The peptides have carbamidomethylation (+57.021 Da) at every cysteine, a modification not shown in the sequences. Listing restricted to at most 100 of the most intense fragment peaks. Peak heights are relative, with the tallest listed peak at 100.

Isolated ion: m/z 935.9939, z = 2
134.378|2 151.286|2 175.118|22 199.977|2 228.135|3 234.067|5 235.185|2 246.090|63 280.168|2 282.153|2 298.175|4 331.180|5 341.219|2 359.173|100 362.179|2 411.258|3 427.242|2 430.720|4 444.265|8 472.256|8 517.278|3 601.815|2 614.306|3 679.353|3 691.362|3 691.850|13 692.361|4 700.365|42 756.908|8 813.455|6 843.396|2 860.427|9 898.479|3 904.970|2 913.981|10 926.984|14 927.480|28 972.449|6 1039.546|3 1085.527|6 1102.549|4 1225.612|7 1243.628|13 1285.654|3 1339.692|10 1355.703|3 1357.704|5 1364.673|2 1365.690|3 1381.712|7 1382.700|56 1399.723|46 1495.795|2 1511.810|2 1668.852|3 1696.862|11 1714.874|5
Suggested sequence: MNLIPTVIEQTNRGER
How sure: good, 90%
Modifications: none
Molecular formula: C78H135N25O26S
Explained intensity: 81%
Bonds covered: 7 of 15
Taxon: Bacillus atrophaeus
Observed mass: 1869.973 Da
Stretches of unproven order: M1-N2, P5-V7, I8-E9, Q10-N12, R13-E15
Peak labels: y1 175.118, internal NL 228.135, b2 246.090, internal PTV 298.175, a3 331.180, internal NLI 341.219, b3 359.173, internal IPTV 411.258, a4 444.265, b4 472.256, y4 517.278, y12-H2O^2 691.362, y12-NH3^2 691.850, y12^2 700.365, y13^2 756.908, y14^2 813.455, y7-NH3 843.396, y7 860.427, precursor-H2O^2 926.984, precursor-NH3^2 927.480, y8-NH3 972.449, y9-NH3 1085.527, y9 1102.549, y11-NH3 1285.654, y12-H2O 1381.712, y12-NH3 1382.700, y12 1399.723, b15 1696.862

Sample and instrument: Sample source (organism): Bacillus atrophaeus ATCC 9372. The sample: strain: ATCC 9372; material: spores; extract: SDS-PAGE single band, trypsin digest. The protein sample was treated with trypsin for digestion. Spectrometer: Q Exactive HF.